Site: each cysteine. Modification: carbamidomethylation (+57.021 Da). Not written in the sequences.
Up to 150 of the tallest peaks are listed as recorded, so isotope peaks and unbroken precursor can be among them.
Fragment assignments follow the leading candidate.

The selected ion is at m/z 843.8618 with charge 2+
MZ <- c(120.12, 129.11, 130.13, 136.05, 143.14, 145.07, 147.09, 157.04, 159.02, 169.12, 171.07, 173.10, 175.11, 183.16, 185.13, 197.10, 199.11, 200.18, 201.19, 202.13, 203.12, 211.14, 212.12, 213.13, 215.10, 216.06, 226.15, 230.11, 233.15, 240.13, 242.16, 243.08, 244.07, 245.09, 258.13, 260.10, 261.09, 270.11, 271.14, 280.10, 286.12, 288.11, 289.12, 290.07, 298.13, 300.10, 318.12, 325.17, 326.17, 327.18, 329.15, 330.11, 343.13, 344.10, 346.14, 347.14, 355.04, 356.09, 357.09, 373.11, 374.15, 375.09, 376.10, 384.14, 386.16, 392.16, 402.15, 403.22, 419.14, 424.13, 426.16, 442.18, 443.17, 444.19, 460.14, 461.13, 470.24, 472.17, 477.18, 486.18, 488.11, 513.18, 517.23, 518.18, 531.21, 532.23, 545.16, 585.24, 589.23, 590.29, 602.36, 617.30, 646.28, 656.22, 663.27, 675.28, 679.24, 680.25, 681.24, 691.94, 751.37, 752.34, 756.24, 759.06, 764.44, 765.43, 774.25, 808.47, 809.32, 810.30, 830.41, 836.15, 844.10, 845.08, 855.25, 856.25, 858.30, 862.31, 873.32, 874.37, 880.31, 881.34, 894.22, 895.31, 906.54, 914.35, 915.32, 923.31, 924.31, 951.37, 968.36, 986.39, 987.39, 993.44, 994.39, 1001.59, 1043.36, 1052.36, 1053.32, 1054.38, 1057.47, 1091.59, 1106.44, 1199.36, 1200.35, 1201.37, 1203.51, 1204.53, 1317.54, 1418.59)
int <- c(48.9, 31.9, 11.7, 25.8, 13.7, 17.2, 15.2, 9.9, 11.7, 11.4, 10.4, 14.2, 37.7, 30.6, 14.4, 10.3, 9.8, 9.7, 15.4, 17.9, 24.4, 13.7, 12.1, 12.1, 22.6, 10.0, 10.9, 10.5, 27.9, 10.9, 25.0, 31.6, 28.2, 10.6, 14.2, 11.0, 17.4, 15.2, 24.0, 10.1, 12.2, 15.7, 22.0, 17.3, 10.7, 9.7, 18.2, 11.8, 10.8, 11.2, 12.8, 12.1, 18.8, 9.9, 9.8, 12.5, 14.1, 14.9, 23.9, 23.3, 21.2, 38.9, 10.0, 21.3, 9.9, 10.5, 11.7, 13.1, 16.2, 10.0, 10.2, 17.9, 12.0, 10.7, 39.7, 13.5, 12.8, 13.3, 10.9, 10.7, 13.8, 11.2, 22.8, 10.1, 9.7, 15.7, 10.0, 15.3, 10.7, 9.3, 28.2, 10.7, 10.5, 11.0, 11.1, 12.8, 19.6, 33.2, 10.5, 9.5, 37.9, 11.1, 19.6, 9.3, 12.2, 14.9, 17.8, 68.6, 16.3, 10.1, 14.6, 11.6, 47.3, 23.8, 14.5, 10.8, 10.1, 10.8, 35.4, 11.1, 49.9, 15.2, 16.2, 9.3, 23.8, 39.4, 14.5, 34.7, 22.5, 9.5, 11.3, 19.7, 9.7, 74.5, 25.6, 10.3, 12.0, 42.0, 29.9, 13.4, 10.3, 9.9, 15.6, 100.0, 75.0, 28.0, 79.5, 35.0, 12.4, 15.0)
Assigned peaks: 175.11 [y1] | 419.14 [y3] | 532.23 [y4] | 679.24 [y5] | 808.47 [y6] | 923.31 [y7] | 1052.36 [y8] | 1199.36 [y9] | 203.12 [b2] | 318.12 [b3] | 375.09 [b4] | 488.11 [b5] | 157.04 [y1-H2O] | 402.15 [y3-NH3] | 300.10 [b3-H2O] | 357.09 [b4-H2O] | 617.30 [b6-H2O] | 460.14 [a5] | 290.07 [y2 or a3] | 120.12 [Imm-F] | 376.10 [b4 M+1] | 809.32 [y6 M+1] | 924.31 [y7 M+1] | 1053.32 [y8 M+1] | 1200.35 [y9 M+1]
What it could be:
  SDDGIFEDEFIEDR, confident, 99%
Molecular formula: C72H103N17O30
Calculated mass: 1685.7057 Da
Matched intensity: 26%
Bond coverage: 11 of 13
Protein: Sorting nexin-3 (A0A913XVQ6)
Position in protein: 109-122

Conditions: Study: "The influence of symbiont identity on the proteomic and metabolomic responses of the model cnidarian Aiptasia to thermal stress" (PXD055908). Sample origin: Exaiptasia diaphana. Experimental condition: material: host tissue fraction (symbionts removed). The proteins had been digested by trypsin. The spectra come from Orbitrap Fusion Lumos, and fragmentation was by HCD. Fragments were measured at unit resolution, so match them within 0.5 m/z.